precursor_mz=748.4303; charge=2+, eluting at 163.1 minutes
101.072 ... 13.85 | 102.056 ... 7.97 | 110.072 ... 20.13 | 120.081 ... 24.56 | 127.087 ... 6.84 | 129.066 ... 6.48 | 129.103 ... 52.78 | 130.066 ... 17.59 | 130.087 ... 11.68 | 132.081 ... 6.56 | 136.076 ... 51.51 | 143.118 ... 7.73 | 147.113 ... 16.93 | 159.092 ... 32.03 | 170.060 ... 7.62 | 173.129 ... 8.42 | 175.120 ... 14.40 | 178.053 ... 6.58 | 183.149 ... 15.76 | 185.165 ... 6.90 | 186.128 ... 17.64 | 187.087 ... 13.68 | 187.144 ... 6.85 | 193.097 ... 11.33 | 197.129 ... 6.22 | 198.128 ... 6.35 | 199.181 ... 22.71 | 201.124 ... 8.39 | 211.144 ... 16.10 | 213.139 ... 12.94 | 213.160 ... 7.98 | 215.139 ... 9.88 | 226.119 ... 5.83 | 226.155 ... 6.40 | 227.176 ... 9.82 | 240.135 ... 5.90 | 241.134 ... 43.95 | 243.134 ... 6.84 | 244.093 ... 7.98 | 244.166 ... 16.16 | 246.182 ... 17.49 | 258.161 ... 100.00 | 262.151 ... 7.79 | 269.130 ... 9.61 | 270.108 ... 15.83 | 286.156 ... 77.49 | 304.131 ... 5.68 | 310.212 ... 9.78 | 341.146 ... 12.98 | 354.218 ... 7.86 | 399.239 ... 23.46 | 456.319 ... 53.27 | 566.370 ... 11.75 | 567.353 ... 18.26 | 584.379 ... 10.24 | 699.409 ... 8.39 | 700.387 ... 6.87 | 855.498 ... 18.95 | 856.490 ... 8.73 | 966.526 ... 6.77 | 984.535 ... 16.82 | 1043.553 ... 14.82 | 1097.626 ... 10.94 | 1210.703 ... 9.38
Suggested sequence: WVLIEGVDQPIVK - 0.99
Precursor mass error: +1.0 ppm
Explained intensity: 60%
Bonds covered: 9 of 12
Protein match: 116 kDa U5 small nuclear ribonucleoprotein component (EFTUD2, Q15029)
Species: Homo sapiens
Observed mass: 1494.846 Da
What each peak is:
mz,ion
101.072,immonium Q
102.056,immonium E
129.103,y1-H2O
130.087,y1-NH3
147.113,y1
159.092,immonium W
183.149,int PI-CO
185.165,int VL-CO
199.181,int LI-CO
211.144,int PI
213.160,int VL
215.139,int IE-CO
226.119,int QP
227.176,int LI
243.134,int IE
244.093,int DQ
246.182,y2
258.161,a2
286.156,b2
310.212,int PIV
341.146,int DQP
399.239,b3
456.319,y4
567.353,y5-NH3
584.379,y5
699.409,y6
855.498,y8
966.526,y9-H2O
984.535,y9
1097.626,y10
1210.703,y11

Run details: Organism of origin: Homo sapiens. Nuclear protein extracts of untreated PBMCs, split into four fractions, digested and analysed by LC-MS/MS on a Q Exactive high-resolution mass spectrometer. Sample conditions: material: peripheral blood mononuclear cells; treatment: untreated control; extract: nuclear proteins; method: Q Exactive LC-MS/MS. The experiment used HCD for fragmentation.